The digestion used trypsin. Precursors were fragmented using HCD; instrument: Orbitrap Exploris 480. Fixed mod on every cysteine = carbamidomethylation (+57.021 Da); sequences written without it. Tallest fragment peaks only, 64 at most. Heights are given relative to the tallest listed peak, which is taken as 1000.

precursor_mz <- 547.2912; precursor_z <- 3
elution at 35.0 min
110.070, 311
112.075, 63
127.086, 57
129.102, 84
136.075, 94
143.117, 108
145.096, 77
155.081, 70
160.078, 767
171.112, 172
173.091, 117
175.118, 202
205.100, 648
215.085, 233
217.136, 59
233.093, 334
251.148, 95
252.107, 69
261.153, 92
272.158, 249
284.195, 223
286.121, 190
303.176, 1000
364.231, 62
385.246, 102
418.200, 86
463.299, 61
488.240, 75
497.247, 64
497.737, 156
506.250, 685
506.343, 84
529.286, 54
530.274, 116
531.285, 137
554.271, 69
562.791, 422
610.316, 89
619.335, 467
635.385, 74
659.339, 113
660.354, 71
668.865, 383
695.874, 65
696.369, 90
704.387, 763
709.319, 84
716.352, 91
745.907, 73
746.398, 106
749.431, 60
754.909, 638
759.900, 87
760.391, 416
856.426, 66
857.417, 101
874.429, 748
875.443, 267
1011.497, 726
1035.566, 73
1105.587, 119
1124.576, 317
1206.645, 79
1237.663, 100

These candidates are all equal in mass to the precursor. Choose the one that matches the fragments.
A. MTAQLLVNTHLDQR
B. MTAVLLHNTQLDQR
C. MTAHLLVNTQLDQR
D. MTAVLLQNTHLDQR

B fits best. b and y ions that find a matching peak: 8 for A, 17 for B, 12 for C and 14 for D.

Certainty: confident, 99%
Fragment annotation: 303.176 [y2], 704.387 [y12^2], 874.429 [y7], 1011.497 [y8], 506.250 [y8^2], 205.100 [a2], 754.909 [y13^2], 619.335 [y10^2], 562.791 [y9^2], 760.391 [y6], 668.865 [y11^2], 233.093 [b2], 1124.576 [y9], 110.070 [immonium H], 272.158 [internal TAV], 215.085 [b2-H2O], 284.195 [internal AVL], 175.118 [y1], 286.121 [b3-H2O], 171.112 [internal AV], 497.737 [y8-NH3^2], 531.285 [y4], 173.091 [internal TA], 659.339 [y5], 143.117 [internal AV-CO], 746.398 [y13-NH3^2], 385.246 [internal TAVL], 857.417 [y7-NH3], 1237.663 [y10], 251.148 [internal LH], 418.200 [y3], 145.096 [internal TA-CO], 745.907 [y13-H2O^2], 155.081 [internal TA-H2O], 252.107 [internal HN], 554.271 [y9-NH3^2], 856.426 [y7-H2O], 695.874 [y12-NH3^2], 497.247 [y8-H2O^2], 364.231 [internal LLH], 463.299 [internal VLLH]